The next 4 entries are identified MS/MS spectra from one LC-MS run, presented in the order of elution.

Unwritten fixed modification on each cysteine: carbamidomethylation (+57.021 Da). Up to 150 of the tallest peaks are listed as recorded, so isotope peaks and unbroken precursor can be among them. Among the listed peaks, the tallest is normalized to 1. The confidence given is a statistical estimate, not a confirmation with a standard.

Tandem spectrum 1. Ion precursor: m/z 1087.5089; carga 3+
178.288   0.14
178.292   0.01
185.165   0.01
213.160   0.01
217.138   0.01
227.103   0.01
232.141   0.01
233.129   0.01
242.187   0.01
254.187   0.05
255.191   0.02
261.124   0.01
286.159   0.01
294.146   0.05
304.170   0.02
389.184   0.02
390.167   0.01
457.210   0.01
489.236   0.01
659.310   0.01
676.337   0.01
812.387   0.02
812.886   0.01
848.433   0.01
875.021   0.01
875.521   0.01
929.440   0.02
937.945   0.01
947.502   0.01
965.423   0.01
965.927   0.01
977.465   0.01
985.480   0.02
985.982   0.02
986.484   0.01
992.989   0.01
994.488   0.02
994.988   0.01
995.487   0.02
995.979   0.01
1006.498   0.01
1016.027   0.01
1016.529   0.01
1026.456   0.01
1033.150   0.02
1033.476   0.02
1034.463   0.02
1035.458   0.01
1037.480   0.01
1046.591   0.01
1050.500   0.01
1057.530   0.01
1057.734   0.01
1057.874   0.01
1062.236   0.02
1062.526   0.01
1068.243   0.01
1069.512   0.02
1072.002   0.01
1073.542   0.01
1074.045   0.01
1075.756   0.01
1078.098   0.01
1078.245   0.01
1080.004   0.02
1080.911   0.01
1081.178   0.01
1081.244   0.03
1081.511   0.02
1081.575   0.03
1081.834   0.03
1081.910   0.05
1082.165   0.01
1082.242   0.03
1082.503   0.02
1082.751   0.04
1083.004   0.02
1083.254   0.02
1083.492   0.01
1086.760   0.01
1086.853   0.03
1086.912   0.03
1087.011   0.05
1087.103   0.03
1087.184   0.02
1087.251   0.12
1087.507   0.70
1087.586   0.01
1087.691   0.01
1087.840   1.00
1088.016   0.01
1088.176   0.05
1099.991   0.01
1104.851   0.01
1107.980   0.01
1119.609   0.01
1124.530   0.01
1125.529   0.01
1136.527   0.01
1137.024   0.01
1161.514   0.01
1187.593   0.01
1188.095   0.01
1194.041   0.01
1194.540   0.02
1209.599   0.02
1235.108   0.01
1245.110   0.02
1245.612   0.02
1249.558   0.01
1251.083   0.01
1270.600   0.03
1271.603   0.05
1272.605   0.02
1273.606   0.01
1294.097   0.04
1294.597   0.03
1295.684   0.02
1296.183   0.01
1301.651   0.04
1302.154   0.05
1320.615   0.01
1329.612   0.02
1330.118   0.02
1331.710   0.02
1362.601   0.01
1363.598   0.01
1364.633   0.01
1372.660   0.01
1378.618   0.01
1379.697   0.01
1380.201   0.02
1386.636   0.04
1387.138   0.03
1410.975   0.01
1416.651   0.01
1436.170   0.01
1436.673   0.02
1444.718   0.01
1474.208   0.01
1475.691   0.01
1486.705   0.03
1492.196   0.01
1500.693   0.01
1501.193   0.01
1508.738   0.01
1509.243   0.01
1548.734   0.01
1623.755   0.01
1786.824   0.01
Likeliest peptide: YPEVNASIDGDDVVYHNYFDVSMAVSTPR (99%)
Precursor error: +8.6 ppm | Matched intensity: 53%
Peak labels:
  233.129 a2
  261.124 b2
  389.184 VSMA internal
  390.167 b3
  489.236 b4
  812.387 y14++
  812.886 y14++ isotope
  848.433 y8
  947.502 y9
  992.989 y17++
  1026.456 b18++
  1033.150 y28+++
  1033.476 y28+++ isotope
  1050.500 y18++
  1062.526 y10
  1087.507 prec+++
  1087.840 prec+++ isotope
  1088.176 prec+++ 2nd isotope
  1099.991 b19++
  1136.527 y20++
  1137.024 y20++ isotope
  1161.514 b11
  1194.041 y21++
  1194.540 y21++ isotope
  1209.599 y11
  1294.097 y23++
  1294.597 y23++ isotope
  1320.615 y24-H2O++
  1329.612 y24++
  1330.118 y24++ isotope
  1372.660 y12
  1386.636 y25++
  1387.138 y25++ isotope
  1436.170 y26++
  1436.673 y26++ isotope
  1486.705 y13
  1500.693 y27++
  1501.193 y27++ isotope
  1623.755 y14
  1786.824 y15

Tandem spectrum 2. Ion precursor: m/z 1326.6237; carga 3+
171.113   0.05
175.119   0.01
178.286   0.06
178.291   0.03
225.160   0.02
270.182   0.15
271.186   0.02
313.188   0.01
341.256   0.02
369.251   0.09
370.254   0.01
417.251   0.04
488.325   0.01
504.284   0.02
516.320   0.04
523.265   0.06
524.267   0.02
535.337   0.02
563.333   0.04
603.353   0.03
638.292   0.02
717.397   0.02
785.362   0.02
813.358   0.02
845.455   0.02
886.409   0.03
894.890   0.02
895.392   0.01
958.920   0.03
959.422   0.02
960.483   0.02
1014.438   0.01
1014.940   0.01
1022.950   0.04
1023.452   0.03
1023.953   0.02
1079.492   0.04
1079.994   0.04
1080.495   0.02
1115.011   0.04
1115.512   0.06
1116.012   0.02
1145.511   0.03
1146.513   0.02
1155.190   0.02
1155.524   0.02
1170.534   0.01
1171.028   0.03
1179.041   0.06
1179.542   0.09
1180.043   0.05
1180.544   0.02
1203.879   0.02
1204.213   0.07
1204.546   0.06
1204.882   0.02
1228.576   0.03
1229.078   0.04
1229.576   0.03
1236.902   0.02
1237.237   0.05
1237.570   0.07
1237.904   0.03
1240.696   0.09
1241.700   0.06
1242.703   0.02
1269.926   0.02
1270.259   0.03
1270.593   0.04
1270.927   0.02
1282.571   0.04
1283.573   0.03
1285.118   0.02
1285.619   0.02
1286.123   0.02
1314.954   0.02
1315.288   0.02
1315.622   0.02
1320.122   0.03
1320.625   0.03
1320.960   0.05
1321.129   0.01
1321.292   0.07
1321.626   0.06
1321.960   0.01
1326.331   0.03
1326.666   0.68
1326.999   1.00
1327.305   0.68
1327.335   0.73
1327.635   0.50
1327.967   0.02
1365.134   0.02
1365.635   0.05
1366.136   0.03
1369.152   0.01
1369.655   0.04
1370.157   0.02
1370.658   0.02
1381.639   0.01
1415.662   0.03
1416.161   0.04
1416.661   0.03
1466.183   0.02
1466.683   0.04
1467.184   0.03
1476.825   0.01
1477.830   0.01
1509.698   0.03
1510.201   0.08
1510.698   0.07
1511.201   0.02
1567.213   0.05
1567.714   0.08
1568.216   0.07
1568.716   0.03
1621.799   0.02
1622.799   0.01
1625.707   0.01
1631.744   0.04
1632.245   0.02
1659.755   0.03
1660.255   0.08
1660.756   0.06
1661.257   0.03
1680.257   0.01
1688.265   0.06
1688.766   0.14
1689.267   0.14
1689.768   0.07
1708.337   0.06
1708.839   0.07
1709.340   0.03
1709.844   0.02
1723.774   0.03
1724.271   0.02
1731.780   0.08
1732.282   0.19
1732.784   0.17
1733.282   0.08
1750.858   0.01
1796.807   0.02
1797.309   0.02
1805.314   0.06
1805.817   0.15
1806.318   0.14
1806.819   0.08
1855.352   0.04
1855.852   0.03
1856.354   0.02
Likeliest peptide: AVVVFSGGQDSTTCLVQALQQYDEVHCVTFDYGQR (99%)
Precursor error: +3.3 ppm | Matched intensity: 45%
Peak labels:
  171.113 b2
  175.119 y1
  270.182 b3
  271.186 b3 isotope
  313.188 QAL internal
  341.256 a4
  369.251 b4
  370.254 b4 isotope
  488.325 a5
  516.320 b5
  523.265 y4
  524.267 y4 isotope
  603.353 b6
  638.292 y5
  717.397 b8
  785.362 y6
  813.358 y13++
  845.455 b9
  886.409 y7
  894.890 y14++
  895.392 y14++ isotope
  958.920 y15++
  959.422 y15++ isotope
  960.483 b10
  1014.438 y16-NH3++
  1014.940 y16-NH3++ isotope
  1022.950 y16++
  1023.452 y16++ isotope
  1023.953 y16++ 2nd isotope
  1079.492 y17++
  1079.994 y17++ isotope
  1080.495 y17++ 2nd isotope
  1115.011 y18++
  1115.512 y18++ isotope
  1116.012 y18++ 2nd isotope
  1145.511 y9
  1146.513 y9 isotope
  1179.041 y19++
  1179.542 y19++ isotope
  1180.043 y19++ 2nd isotope
  1180.544 y19++ 3rd isotope
  1228.576 y20++
  1229.078 y20++ isotope
  1229.576 y20++ 2nd isotope
  1236.902 y32+++
  1237.237 y32+++ isotope
  1237.570 y32+++ 2nd isotope
  1237.904 y32+++ 3rd isotope
  1269.926 y33+++
  1270.259 y33+++ isotope
  1270.593 y33+++ 2nd isotope
  1270.927 y33+++ 3rd isotope
  1282.571 y10
  1283.573 y10 isotope
  1285.118 y21++
  1285.619 y21++ isotope
  1286.123 y21++ 2nd isotope
  1365.134 y22++
  1365.635 y22++ isotope
  1366.136 y22++ 2nd isotope
  1381.639 y11
  1415.662 y23++
  1416.161 y23++ isotope
  1416.661 y23++ 2nd isotope
  1466.183 y24++
  1466.683 y24++ isotope
  1467.184 y24++ 2nd isotope
  1509.698 y25++
  1510.201 y25++ isotope
  1510.698 y25++ 2nd isotope
  1511.201 y25++ 3rd isotope
  1567.213 y26++
  1567.714 y26++ isotope
  1568.216 y26++ 2nd isotope
  1568.716 y26++ 3rd isotope
  1621.799 b16
  1622.799 b16 isotope
  1625.707 y13
  1659.755 y28++
  1660.255 y28++ isotope
  1660.756 y28++ 2nd isotope
  1661.257 y28++ 3rd isotope
  1688.265 y29++
  1688.766 y29++ isotope
  1689.267 y29++ 2nd isotope
  1689.768 y29++ 3rd isotope
  1731.780 y30++
  1732.282 y30++ isotope
  1732.784 y30++ 2nd isotope
  1733.282 y30++ 3rd isotope
  1796.807 y31-NH3++
  1797.309 y31-NH3++ isotope
  1805.314 y31++
  1805.817 y31++ isotope
  1806.318 y31++ 2nd isotope
  1806.819 y31++ 3rd isotope

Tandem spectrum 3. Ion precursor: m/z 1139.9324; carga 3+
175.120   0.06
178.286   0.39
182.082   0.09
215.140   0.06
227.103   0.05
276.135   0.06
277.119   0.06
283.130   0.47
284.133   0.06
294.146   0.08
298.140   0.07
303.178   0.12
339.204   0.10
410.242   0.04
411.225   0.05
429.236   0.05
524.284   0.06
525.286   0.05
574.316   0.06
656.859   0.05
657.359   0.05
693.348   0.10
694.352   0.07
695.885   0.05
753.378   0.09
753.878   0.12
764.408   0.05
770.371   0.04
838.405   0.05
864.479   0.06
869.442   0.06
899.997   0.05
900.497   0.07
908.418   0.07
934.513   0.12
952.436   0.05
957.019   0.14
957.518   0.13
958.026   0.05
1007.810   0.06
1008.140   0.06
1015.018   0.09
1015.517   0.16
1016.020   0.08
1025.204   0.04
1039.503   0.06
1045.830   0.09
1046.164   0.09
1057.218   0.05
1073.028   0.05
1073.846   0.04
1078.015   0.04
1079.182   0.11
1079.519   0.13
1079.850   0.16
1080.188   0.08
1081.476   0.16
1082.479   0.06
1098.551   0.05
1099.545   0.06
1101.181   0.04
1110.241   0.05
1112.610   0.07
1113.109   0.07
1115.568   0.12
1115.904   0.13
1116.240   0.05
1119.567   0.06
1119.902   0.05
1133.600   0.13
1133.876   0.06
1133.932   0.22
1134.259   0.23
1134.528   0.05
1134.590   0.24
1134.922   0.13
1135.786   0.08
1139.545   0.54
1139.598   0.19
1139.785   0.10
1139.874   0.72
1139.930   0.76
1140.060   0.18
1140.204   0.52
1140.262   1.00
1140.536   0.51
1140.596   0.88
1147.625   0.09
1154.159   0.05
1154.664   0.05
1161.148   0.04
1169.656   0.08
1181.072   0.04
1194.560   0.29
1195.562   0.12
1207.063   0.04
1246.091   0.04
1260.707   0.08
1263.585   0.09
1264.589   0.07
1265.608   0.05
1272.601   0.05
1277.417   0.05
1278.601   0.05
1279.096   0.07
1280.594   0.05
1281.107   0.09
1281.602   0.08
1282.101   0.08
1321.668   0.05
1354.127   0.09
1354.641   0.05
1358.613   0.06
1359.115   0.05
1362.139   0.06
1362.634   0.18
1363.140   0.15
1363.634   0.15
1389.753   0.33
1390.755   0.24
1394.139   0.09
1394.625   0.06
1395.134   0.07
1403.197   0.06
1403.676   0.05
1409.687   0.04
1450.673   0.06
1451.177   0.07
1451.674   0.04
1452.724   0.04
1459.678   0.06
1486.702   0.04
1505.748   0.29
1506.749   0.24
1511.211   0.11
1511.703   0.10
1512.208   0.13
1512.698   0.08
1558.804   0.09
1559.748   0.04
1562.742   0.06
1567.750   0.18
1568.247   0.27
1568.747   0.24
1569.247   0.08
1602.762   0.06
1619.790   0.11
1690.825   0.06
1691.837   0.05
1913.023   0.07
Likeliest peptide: NVHLSGGVGIGGVLEPLQANPTIIEDNCFIGAR (90%)
Precursor error: +7.1 ppm | Matched intensity: 37%
Peak labels:
  175.120 y1
  303.178 y3
  339.204 PLQ internal
  410.242 PLQA internal
  524.284 PLQAN internal
  574.316 b13++
  753.378 y13++
  753.878 y13++ isotope
  764.408 b8
  864.479 b18++
  899.997 b19++
  900.497 b19++ isotope
  934.513 b10
  952.436 y8
  957.019 b20++
  957.518 b20++ isotope
  958.026 b20++ 2nd isotope
  1015.018 y18++
  1015.517 y18++ isotope
  1016.020 y18++ 2nd isotope
  1081.476 y9
  1082.479 y9 isotope
  1112.610 b23++
  1113.109 b23++ isotope
  1139.930 prec+++
  1140.262 prec+++ isotope
  1140.596 prec+++ 2nd isotope
  1147.625 b13
  1194.560 y10
  1195.562 y10 isotope
  1260.707 b14
  1389.753 b15
  1390.755 b15 isotope
  1505.748 y13
  1506.749 y13 isotope
  1602.762 y14-NH3
  1619.790 y14
  1690.825 y15
  1691.837 y15 isotope
  1913.023 b20

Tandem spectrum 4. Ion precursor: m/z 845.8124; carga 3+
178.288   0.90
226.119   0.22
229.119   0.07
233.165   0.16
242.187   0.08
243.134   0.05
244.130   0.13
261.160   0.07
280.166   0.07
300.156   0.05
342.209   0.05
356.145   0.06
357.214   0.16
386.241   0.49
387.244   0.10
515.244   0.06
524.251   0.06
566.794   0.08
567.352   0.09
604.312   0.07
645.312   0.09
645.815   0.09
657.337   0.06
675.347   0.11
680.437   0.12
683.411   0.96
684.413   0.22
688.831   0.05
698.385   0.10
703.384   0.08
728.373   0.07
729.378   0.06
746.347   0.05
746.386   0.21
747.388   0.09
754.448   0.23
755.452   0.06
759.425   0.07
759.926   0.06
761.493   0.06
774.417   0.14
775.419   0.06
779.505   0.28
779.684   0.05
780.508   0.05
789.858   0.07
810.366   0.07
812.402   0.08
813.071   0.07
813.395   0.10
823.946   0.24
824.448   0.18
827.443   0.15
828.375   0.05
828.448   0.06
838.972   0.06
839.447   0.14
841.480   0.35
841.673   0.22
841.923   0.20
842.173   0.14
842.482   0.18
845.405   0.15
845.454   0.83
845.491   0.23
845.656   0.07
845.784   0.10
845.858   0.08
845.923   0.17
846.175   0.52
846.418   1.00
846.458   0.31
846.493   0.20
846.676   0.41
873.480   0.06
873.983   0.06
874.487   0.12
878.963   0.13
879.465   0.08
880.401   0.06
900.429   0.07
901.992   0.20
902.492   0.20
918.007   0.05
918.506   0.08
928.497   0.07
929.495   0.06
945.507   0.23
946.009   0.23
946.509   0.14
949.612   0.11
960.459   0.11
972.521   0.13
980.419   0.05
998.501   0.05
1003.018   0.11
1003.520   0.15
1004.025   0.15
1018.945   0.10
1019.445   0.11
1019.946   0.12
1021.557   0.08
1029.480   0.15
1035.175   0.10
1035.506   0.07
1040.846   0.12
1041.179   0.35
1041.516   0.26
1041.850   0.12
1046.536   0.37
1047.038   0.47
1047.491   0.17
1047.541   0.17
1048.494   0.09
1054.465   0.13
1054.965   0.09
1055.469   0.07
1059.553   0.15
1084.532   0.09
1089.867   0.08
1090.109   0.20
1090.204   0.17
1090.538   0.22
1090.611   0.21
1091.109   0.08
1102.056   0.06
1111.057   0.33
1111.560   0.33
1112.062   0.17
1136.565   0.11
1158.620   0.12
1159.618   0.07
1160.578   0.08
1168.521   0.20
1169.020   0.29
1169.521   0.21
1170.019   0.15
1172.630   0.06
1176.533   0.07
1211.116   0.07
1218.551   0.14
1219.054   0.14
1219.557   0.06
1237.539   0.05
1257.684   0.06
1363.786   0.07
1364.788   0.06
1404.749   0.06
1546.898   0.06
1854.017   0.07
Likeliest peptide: GSVLPLLVGLGLDELSMSAPSIPAAK (99%)
Precursor error: +4.9 ppm | Matched intensity: 21%
Peak labels:
  226.119 b3-H2O
  244.130 b3
  342.209 y7++
  357.214 b4
  386.241 y4
  387.244 y4 isotope
  567.352 b6
  680.437 b7
  683.411 y7
  684.413 y7 isotope
  754.448 y8
  755.452 y8 isotope
  761.493 b8-H2O
  779.505 b8
  780.508 b8 isotope
  841.480 y9
  878.963 y18++
  879.465 y18++ isotope
  928.497 y19++
  949.612 b10
  972.521 y10
  1059.553 y11
  1090.109 y22++
  1090.611 y22++ isotope
  1091.109 y22++ 2nd isotope
  1172.630 y12
  1363.786 b14
  1364.788 b14 isotope

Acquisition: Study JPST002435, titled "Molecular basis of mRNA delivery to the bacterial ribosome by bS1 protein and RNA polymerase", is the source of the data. In terms of species, the sample is from Escherichia coli. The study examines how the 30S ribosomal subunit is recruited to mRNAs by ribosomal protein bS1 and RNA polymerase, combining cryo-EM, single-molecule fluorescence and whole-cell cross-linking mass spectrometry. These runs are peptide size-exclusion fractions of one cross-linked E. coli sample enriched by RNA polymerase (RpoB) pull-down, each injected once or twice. Proteolysis: trypsin. Fragmentation was carried out by HCD, with Orbitrap Fusion Lumos as the instrument.